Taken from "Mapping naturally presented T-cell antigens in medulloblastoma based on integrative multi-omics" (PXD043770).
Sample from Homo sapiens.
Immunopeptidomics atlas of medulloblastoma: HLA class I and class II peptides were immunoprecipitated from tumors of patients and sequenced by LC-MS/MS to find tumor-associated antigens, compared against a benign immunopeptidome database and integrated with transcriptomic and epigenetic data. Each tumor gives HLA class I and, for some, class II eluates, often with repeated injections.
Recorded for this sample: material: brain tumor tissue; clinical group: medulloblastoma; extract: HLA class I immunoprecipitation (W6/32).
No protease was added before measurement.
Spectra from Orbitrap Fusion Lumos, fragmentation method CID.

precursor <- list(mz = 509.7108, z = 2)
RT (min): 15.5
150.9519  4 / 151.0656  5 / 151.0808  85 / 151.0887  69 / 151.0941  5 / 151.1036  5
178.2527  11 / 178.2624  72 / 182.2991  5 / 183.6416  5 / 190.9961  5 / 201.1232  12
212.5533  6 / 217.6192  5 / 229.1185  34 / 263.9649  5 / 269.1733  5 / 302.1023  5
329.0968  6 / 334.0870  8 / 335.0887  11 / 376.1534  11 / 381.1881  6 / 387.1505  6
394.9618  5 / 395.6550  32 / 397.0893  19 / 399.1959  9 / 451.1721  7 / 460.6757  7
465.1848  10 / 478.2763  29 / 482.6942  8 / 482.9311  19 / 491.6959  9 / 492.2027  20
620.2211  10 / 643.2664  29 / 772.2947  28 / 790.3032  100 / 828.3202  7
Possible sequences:
- VEM[+15.9949]EDAHTA (99%)
PTMs: oxidation on M3 | Elemental formula: C40H63N11O18S | Explained intensity: 40% | Backbone bonds with an ion: 5 of 8
Peaks accounted for:
* 399.1959 = y4
* 643.2664 = y6
* 790.3032 = y7
* 395.6550 = y7²⁺
* 229.1185 = b2
* 376.1534 = b3
* 620.2211 = b5
* 828.3202 = b7
* 465.1848 = b8²⁺
* 381.1881 = y4-H2O
* 772.2947 = y7-H2O
* 451.1721 = y8-H2O²⁺
* 201.1232 = a2